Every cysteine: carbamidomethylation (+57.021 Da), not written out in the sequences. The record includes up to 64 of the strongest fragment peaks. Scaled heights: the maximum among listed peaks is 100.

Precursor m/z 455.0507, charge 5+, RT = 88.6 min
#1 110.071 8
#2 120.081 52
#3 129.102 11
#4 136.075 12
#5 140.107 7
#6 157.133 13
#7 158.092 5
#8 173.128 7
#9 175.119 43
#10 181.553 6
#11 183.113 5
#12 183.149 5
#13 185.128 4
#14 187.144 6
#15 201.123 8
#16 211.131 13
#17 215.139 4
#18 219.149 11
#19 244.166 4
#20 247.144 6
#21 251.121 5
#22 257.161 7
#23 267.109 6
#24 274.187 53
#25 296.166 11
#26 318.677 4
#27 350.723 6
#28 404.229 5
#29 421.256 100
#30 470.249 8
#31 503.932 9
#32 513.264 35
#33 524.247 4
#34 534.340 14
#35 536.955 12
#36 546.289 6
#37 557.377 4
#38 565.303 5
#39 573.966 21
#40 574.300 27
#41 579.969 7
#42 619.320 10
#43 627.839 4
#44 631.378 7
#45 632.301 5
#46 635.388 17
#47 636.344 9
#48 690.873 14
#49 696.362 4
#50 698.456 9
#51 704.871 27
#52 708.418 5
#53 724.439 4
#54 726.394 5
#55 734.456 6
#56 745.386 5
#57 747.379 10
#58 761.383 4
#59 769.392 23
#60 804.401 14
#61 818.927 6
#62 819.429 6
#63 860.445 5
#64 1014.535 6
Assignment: AIRDYQGPLKEHEVTIFVR
Certainty: 99%
Other contenders: nothing close
Modified residues: none; Molecular formula: C103H163N29O29; Theoretical neutral mass: 2270.2172 Da; Explained intensity: 75%; Bond coverage: 14 of 18; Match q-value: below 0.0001; Protein: ATP-citrate synthase (ACLY, P53396); Taxon: Homo sapiens; Order taken from the database: A1-I2, R3-Y5, P8-L9
Explained peaks:
175.119: y1
274.187: y2
421.256: y3
211.131: y3++
534.340: y4
635.388: y5
734.456: y6
565.303: y9++
185.128: b2
619.320: b5
747.379: b6
804.401: b7
1014.535: b9
636.344: b11++
704.871: b12++
470.249: b12+++
769.392: b13++
513.264: b13+++
818.927: b14++
546.289: b14+++
579.969: b15+++
158.092: y1-NH3
257.161: y2-NH3
404.229: y3-NH3
860.445: b15-H2O++
157.133: a2
173.128: VT-CO internal
183.113: VT-H2O internal
187.144: TI-CO internal
201.123: VT internal
215.139: TI internal
219.149: FV-CO internal
247.144: FV internal
267.109: EH internal
524.247: KEHE internal
110.071: H immonium
120.081: F immonium
136.075: Y immonium
819.429: b14++ isotope

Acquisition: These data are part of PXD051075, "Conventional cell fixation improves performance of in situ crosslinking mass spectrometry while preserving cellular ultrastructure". The study's record names Escherichia coli and Homo sapiens. Proteolysis: trypsin. Data were collected with HCD fragmentation on Orbitrap Eclipse.